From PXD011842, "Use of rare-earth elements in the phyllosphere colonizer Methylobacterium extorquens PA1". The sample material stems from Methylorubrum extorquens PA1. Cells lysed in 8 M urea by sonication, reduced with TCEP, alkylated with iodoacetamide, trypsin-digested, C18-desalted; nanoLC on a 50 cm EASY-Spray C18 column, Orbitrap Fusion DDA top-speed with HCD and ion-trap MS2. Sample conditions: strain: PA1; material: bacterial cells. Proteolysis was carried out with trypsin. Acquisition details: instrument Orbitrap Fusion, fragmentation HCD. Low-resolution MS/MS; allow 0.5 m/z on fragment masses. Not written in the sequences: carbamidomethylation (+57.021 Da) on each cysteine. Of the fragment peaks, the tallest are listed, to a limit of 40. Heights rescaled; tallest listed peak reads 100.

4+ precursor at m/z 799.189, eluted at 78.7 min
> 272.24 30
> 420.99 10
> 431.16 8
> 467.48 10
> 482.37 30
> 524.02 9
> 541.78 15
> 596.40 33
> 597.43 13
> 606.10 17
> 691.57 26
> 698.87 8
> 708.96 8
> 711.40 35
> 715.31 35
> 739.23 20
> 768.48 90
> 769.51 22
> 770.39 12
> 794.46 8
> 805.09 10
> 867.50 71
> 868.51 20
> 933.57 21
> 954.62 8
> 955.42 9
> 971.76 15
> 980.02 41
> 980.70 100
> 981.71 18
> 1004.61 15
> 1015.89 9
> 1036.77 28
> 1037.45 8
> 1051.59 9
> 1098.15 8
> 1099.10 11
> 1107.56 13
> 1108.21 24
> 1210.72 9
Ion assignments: y2 272.24; y4 482.37; y5 596.40; y6 711.40; y7 768.48; y8 867.50; y9 980.70; y10 1051.59; b5 431.16; b10 954.62; b11++ 541.78; b12 1210.72; b12++ 606.10; b19++ 980.02; b20++ 1036.77; b20+++ 691.57; b21+++ 715.31; b22++ 1107.56; y5 13C 597.43; y7 13C 769.51; y8 13C 868.51; y9 13C 981.71
ID: [+43.0058]-AASGTKPNALQQPLKPSPELAAIVGDNPLPR
Estimated confidence: 0.80
Other possibilities: none
Neutral mass: 3192.727 Da